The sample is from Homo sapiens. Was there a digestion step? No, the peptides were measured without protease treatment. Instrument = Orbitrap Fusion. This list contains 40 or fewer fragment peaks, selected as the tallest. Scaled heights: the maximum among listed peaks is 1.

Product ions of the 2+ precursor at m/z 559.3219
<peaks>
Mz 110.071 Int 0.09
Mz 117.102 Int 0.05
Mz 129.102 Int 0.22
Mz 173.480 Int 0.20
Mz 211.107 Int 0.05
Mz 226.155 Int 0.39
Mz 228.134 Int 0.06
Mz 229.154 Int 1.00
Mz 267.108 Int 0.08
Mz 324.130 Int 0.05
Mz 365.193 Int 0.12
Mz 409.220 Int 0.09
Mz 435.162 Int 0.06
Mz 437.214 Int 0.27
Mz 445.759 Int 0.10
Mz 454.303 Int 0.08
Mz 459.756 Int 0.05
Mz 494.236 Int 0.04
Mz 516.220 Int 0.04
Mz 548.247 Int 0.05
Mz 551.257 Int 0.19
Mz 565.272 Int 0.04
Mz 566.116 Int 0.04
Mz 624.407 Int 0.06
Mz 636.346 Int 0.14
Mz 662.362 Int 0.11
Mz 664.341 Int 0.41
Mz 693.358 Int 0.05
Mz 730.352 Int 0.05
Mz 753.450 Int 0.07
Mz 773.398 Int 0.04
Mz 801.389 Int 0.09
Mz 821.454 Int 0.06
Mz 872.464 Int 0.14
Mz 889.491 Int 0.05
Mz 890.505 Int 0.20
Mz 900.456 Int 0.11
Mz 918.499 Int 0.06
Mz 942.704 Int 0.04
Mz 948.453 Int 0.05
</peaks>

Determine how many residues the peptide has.
It contains 10 residues.

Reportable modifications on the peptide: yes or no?
No.

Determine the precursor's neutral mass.
A neutral mass of 1116.629 Da follows from (m/z − 1.00728) × 2.

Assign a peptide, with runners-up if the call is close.
VQHEGLPKPL (99%)

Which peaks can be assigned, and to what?
  110.071 imm. H
  211.107 b2-17
  226.155 internal PK
  228.134 b2
  229.154 y2
  267.108 internal HE
  324.130 internal HEG
  365.193 b3
  437.214 internal HEGL
  445.759 y8(2+)
  454.303 y4
  494.236 b4
  551.257 b5
  624.407 y6
  636.346 a6
  664.341 b6
  753.450 y7
  872.464 b8-17
  889.491 b8
  890.505 y8

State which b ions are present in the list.
b2, b3, b4, b5, b6 and b8.

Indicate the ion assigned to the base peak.
m/z 229.154, ion y2, the last 2 residues (PL), charge 1+.